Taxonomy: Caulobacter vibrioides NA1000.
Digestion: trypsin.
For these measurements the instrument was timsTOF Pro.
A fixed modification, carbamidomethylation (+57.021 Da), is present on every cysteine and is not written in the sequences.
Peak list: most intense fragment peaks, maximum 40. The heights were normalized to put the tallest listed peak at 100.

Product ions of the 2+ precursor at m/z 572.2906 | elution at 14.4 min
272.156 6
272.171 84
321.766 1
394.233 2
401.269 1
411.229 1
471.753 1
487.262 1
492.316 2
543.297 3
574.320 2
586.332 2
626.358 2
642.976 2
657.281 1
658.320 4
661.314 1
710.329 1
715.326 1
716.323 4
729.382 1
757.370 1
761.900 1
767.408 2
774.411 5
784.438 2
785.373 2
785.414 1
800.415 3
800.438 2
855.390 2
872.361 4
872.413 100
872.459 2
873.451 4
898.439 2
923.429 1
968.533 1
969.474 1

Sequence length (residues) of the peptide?
It contains 10 residues.

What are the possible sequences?
SAIRDDVDPR, 0.99

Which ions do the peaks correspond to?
{"872.41": "b8", "272.17": "y2", "272.16": "b3", "658.32": "b6", "716.32": "y6", "543.30": "b5", "855.39": "b8-NH3", "757.37": "b7", "411.23": "b4-NH3", "969.47": "b9"}

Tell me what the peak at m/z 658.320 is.
m/z 658.320 corresponds to b6, i.e. the first 6 residues (SAIRDD), charge 1+.